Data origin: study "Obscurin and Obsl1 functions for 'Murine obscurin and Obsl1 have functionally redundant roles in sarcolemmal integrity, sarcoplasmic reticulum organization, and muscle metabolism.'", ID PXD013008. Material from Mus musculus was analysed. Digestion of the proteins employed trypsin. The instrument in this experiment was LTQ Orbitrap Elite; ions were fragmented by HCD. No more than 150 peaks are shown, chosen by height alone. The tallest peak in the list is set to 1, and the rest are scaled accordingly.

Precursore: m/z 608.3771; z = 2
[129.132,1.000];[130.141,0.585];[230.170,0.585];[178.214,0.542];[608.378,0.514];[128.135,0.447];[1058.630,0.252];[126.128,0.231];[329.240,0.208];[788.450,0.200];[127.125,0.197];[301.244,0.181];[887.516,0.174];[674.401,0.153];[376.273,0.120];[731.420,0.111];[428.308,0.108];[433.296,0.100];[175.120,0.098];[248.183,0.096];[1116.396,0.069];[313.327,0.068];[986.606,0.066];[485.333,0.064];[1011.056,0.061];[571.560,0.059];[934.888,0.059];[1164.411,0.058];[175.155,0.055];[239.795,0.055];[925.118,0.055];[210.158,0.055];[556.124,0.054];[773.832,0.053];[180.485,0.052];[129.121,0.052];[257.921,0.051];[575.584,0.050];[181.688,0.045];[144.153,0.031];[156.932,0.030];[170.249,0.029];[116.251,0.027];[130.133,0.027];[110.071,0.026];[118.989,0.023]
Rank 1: [+229.1629]-VVGGPGSGK[+229.1629]
Certainty: very strong
Modified residues: a TMT 6/10/11-plex tag on the N-terminus and a TMT 6/10/11-plex tag on K9; Mass error: +0.6 ppm; Intensity explained: 70%; Backbone bonds with an ion: 6 of 8; Protein match: Adenylate kinase isoenzyme 1 (Ak1, Q9R0Y5); Residues: 13-21; Observed mass: 1214.740 Da; Residues the ladder does not order: P5-S7
Peaks accounted for: 376.273 = y1 +K[+229.1629] | 433.296 = y2 +G | 674.401 = y5 +PGS | 731.420 = y6 +G | 788.450 = y7 +G | 887.516 = y8 +V | 329.240 = b1 +[+229.1629]-V | 428.308 = b2 +V | 485.333 = b3 +G | 301.244 = a1 | 608.378 = prec²⁺ | 230.170 = cleaved tag | 126.128 = tag reporter | 127.125 = tag reporter | 128.135 = tag reporter | 129.132 = tag reporter | 130.133 = tag reporter | 130.141 = tag reporter